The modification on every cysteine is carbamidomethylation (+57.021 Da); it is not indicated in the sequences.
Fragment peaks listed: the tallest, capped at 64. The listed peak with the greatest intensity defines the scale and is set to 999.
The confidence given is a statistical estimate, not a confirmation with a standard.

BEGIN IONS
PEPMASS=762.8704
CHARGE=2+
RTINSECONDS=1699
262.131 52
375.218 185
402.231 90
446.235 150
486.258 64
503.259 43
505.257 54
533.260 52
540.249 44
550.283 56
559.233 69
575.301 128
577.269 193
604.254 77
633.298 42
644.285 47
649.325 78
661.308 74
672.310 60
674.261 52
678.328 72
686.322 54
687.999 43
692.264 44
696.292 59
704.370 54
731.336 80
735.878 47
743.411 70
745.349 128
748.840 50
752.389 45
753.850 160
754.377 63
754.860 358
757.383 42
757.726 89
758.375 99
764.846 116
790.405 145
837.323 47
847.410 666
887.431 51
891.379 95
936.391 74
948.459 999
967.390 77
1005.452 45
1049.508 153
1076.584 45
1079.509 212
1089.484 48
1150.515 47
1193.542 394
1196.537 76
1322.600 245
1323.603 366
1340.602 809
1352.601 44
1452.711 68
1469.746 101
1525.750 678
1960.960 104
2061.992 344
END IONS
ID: AIFNMTGSQAELDK (0.99)
Calculated mass: 1523.7290 Da; Error: -1.8 ppm; Share of listed intensity explained: 53%; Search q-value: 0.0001; Species: Periconia digitata; Neutral mass: 1523.726 Da; Cleavage: one end was not made by the enzyme
Labelled peaks: {"y3": 375.218, "b4": 446.235, "y4-H2O": 486.258, "y10^2": 540.249, "y5": 575.301, "b5": 577.269, "b6-NH3": 661.308, "b6": 678.328, "y6-NH3": 686.322, "y7": 790.405, "y8": 847.410, "y9": 948.459, "y10": 1079.509, "b11": 1150.515, "y11": 1193.542, "y12-H2O": 1322.600, "y12-NH3": 1323.603, "y12": 1340.602}

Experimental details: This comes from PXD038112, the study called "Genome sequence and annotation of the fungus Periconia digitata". Species of origin: Periconia digitata. The sample: strain: Y3 (CNCM I-4278); material: mycelium. The sample was digested using trypsin. The peptides were measured on timsTOF Pro.